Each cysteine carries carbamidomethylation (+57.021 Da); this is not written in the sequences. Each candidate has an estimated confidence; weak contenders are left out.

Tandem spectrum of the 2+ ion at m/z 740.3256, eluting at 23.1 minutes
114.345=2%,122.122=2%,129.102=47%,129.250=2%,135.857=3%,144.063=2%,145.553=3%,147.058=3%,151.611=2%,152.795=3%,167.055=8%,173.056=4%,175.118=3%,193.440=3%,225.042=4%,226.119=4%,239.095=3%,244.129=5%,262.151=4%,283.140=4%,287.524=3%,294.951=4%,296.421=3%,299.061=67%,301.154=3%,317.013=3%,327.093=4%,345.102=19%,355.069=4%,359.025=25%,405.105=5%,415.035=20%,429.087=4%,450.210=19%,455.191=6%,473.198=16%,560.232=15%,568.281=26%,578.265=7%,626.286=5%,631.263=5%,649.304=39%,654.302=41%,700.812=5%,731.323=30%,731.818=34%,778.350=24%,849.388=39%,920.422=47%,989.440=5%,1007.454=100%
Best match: GDGDKSAAEAQGMSR (confidence 99%)
Molecular formula: C56H94N20O25S; Mass error: -3.6 ppm; Order taken from the database: G1-D2, G3-D4, G12-M13
Fragment matches: 173.056: b2, 175.118: y1, 244.129: int. DK, 262.151: y2, 327.093: b4-H2O, 345.102: b4, 450.210: y4, 455.191: b5-H2O, 473.198: b5, 560.232: b6, 568.281: y11(2+), 578.265: y5, 631.263: b7, 649.304: y6, 654.302: y13(2+), 731.323: p-H2O(2+), 731.818: p-NH3(2+), 778.350: y7, 849.388: y8, 920.422: y9, 989.440: y10-H2O, 1007.454: y10

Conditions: The sample was obtained from Homo sapiens. The protease here was trypsin. For these spectra the fragmentation method was HCD.